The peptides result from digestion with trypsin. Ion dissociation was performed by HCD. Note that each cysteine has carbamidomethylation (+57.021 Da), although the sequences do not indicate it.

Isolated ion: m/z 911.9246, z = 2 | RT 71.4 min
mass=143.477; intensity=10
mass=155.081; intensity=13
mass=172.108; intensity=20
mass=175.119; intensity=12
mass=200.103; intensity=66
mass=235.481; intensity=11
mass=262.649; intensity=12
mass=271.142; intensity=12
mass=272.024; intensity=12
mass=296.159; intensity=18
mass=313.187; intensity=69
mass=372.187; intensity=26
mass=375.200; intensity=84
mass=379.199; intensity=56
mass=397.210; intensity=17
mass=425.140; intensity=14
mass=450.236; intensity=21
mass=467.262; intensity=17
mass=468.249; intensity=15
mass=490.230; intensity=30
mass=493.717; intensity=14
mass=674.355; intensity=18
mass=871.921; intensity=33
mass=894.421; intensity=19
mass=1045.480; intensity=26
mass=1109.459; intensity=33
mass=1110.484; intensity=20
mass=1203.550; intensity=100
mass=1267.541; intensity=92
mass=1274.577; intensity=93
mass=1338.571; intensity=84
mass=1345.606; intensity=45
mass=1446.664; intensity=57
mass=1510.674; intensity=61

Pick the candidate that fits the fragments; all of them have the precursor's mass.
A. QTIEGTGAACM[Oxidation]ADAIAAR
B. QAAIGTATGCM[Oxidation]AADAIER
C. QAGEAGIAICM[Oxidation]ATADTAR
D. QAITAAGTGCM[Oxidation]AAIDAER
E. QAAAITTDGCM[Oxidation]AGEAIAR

D
Counting the matched b and y ions gives 1 for A, 5 for B, 2 for C, 10 for D and 4 for E.

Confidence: confident
Peak annotations: 172.108 is a(2), 175.119 is y(1), 200.103 is b(2), 296.159 is b(3)-NH3, 313.187 is b(3), 375.200 is y(3), 397.210 is b(4)-NH3, 467.262 is b(5)-H2O, 468.249 is b(5)-NH3, 490.230 is y(4), 674.355 is y(6), 1045.480 is y(10)-CH4SO, 1109.459 is y(10), 1267.541 is y(12), 1274.577 is y(13)-CH4SO, 1338.571 is y(13), 1446.664 is y(15)-CH4SO, 1510.674 is y(15)